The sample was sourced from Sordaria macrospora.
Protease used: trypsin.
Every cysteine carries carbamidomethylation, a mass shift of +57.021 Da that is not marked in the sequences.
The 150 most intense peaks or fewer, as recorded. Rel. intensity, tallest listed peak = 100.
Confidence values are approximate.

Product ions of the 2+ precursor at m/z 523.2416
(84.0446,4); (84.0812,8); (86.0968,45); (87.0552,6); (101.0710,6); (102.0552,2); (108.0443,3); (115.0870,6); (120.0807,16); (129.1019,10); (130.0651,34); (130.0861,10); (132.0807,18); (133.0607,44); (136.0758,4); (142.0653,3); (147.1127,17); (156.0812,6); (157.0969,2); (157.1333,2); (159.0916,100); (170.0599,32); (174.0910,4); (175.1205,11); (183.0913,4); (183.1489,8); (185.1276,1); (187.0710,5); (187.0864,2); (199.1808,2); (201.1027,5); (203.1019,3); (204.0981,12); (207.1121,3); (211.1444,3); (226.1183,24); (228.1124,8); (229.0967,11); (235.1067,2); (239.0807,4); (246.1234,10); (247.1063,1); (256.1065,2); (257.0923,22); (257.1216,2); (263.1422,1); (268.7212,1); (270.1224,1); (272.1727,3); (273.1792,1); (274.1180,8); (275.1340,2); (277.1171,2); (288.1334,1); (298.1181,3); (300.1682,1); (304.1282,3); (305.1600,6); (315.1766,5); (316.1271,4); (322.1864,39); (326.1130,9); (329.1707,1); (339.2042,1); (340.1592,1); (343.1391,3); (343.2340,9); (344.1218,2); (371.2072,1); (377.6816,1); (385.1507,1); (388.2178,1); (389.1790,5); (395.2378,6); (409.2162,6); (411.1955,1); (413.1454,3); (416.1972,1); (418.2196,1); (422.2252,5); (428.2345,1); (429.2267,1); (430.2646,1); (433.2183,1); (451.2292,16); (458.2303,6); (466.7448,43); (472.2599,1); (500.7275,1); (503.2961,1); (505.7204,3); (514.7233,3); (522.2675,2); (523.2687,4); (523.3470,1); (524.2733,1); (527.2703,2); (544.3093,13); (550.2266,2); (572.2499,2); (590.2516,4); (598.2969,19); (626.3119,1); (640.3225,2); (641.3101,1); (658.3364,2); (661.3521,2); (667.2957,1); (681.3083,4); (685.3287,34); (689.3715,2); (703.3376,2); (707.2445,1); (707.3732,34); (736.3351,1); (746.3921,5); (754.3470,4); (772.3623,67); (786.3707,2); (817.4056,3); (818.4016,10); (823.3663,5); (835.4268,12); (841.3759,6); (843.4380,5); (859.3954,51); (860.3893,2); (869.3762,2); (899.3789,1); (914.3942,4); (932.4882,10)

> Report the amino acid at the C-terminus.
Arginine, R.

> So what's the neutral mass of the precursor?
1044.469 Da [(m/z − 1.00728) × 2].

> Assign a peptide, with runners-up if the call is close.
WSSSFEFR (secure, 99%)

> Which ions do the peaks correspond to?
159.0916,immonium W
772.3623,y6+
859.3954,y7+
322.1864,y2+
685.3287,y5+
598.2969,y4+
120.0807,immonium F
451.2292,y3+
175.1205,y1+
246.1234,a2+
274.1180,b2+
841.3759,y7-H2O+
305.1600,y2-NH3+
84.0446,immonium E-H2O
754.3470,y6-H2O+
514.7233,parent-NH3++
343.1391,b3-H2O+
256.1065,b2-H2O+
102.0552,immonium E
433.2183,y3-H2O+
377.6816,y6-H2O++

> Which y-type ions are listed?
y1, y2, y3, y4, y5, y6 and y7.

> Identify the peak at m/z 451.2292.
The ion y3+ accounts for m/z 451.2292: the last 3 residues (EFR), charge 1+.

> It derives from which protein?
Cytochrome P450 (SMACR_03578, A0A8S9A629), residues 227 to 234.